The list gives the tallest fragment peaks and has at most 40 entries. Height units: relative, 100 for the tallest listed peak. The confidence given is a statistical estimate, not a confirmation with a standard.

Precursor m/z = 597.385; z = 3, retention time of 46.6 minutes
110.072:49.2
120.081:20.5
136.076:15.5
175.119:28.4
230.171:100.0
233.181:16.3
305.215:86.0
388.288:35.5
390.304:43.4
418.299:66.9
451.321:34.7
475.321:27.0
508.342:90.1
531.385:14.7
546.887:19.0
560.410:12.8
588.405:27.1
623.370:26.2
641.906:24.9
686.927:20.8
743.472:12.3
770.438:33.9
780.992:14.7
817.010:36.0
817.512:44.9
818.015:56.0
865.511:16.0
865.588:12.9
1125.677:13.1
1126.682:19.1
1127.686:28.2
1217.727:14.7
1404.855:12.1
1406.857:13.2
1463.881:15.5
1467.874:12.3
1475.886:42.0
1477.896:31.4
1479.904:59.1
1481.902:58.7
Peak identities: 120.081 is Imm-F, 305.215 is tag ion, 390.304 is a1, 418.299 is b1, 451.321 is y1, 475.321 is b2, 508.342 is y2, 560.410 is a3, 588.405 is b3, 623.370 is y3, 641.906 is b6++, 686.927 is y7++, 770.438 is y4
Ranked matches:
1) [+304.2071]-LGLK[+304.2071]FDGK[+304.2071] (very strong)
Chemical formula: C65[13C]21H143N13[15N]6O20
Protein: Ubiquitin thioesterase otulin (Otulin, Q3UCV8)
Observed mass: 1789.133 Da
Order not fixed by the main ion series: none

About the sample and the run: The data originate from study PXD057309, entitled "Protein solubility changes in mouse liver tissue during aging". Derived from Mus musculus. Sample details: run type: fraction series; material: liver; fraction: 15. Protease for the digest: trypsin. Tandem mass spectra were obtained on Orbitrap Exploris 480 by means of HCD fragmentation.